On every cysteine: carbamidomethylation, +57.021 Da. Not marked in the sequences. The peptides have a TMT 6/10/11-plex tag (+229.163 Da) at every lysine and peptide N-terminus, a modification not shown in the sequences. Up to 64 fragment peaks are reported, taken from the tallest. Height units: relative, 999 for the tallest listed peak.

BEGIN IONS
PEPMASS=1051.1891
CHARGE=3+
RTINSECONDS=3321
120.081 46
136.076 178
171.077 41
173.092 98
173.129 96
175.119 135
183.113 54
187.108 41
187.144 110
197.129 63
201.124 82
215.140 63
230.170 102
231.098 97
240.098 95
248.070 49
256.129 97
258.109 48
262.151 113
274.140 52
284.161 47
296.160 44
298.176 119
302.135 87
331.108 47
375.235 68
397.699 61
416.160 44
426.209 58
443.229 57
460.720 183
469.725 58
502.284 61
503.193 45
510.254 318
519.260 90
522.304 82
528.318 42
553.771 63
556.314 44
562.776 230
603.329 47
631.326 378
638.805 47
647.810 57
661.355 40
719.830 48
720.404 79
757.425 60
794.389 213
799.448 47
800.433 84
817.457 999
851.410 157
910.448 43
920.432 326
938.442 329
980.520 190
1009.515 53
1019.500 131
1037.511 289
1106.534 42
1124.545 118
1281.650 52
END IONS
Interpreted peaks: {"y7": 817.457, "b4": 631.326, "b7": 938.442, "b7-H2O": 920.432, "b8": 1037.511, "b5": 794.389, "y8": 980.520, "immonium Y": 136.076, "b6": 851.410, "y1": 175.119, "b8-H2O": 1019.500, "b9": 1124.545, "y2": 262.151, "internal TL-CO": 187.144, "intact tag": 230.170, "internal TA": 173.092, "internal TE": 231.098, "internal SVS-H2O": 256.129, "internal TV-CO": 173.129, "internal TEA": 302.135, "y7-NH3": 800.433, "internal TV": 201.124, "y4": 522.304, "y6": 720.404, "y3": 375.235, "internal TL-H2O": 197.129, "internal TL": 215.140, "b3": 502.284, "internal PPTF": 443.229, "internal TV-H2O": 183.113, "a8": 1009.515, "internal SVS": 274.140, "y11": 1281.650, "internal SC": 248.070, "y7-H2O": 799.448, "a4": 603.329, "immonium F": 120.081, "internal PPT": 296.160, "internal PPTFL": 556.314, "a7": 910.448, "b9-H2O": 1106.534, "internal SV": 187.108}
Sequence: ASNEYGSVSCTATLTVTEAYPPTFLSR 0.99
Modifications: only the fixed ones
Formula: C135[13C]4H216N33[15N]O47S
Monoisotopic mass: 3150.5382 Da
Explained intensity: 75%
Bond coverage: 15 of 26
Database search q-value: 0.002
From protein: Titin (Ttn, A2ASS6)
Location: 4418-4444

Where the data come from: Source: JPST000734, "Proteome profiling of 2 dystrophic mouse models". Sample organism: Mus musculus. Experimental condition: strain: C57BL/6 background; material: tibialis anterior muscle; health: mixed: healthy and Duchenne muscular dystrophy models; multiplexed genotypes: wild type, mdx, mdx52 (3 mice each); fraction: IEF fraction 49. Enzymatic digestion was performed using trypsin. The peptide ions were fragmented by HCD; the mass spectrometer was Q Exactive.